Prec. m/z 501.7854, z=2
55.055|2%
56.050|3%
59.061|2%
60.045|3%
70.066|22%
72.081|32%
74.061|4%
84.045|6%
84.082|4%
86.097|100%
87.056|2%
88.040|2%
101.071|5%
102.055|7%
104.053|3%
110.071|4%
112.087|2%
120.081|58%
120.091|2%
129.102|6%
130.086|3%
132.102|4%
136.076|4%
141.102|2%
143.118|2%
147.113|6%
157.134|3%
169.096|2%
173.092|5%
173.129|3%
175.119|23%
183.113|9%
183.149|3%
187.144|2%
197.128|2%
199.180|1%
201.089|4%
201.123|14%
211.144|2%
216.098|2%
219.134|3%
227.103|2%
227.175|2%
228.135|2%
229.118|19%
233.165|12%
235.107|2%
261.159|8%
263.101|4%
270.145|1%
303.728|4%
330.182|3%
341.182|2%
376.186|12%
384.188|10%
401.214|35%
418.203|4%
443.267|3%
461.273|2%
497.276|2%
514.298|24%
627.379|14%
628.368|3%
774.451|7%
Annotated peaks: 175.119: y1 +R, 401.214: y3 +PE, 514.298: y4 +L, 627.379: y5 +L, 774.451: y6 +F, 229.118: b2 +LD, 376.186: b3 +F, 384.188: y3-NH3, 497.276: y4-NH3, 201.123: a2, 183.149: internal LP-CO, 199.180: internal LL-CO, 211.144: internal LP, 227.103: internal PE, 227.175: internal LL, 233.165: internal FL-CO, 235.107: internal DF-CO, 261.159: internal FL, 263.101: internal DF, 70.066: immonium P, 84.045: immonium E-H2O, 86.097: immonium L/I, 88.040: immonium D, 102.055: immonium E, 112.087: immonium R-NH3, 120.081: immonium F
Peptide call: LDFLLPER [confident, 98%]
Elemental formula: C47H75N11O13
Theoretical neutral mass: 1001.5546 Da
Bonds covered: 5 of 7
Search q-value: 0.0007
Protein match: Threonine--tRNA ligase (thrS, A0A3F3GWV5)
Protein positions: 495-502
Cleavage: one end was not made by the enzyme
Order taken from the database: L1-D2, P6-E7

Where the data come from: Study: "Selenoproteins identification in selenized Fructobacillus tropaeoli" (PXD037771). The biological material was derived from Fructobacillus tropaeoli. Experimental condition: strain: CRL 2034; material: cell-free extract; medium: MRSf; time: 24 h growth; extract: size-exclusion chromatography selenium peak fraction, trypsin digest. Proteolysis was carried out with trypsin. For these measurements the instrument was Q Exactive HF and fragmentation was done by HCD.